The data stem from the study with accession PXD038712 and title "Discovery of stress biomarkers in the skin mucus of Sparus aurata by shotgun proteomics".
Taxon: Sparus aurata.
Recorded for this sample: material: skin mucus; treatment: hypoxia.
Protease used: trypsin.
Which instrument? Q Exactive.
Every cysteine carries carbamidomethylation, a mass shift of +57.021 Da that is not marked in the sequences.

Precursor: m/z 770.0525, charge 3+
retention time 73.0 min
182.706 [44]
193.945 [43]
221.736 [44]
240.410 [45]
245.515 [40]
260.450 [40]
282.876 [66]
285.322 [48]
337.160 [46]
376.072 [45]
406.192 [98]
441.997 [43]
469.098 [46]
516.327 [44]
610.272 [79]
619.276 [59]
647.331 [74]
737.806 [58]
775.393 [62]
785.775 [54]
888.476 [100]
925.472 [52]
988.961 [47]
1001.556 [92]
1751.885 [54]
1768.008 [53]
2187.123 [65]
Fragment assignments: 406.19: y(4), 647.33: y(6), 775.39: y(7), 888.48: y(8), 1001.56: y(9)
Proposed sequence: KGEYLTDNGGNSAILQLQSGDK
Confidence: 60%
Also possible: anything else, probability 40%
Precursor neutral mass: 2307.136 Da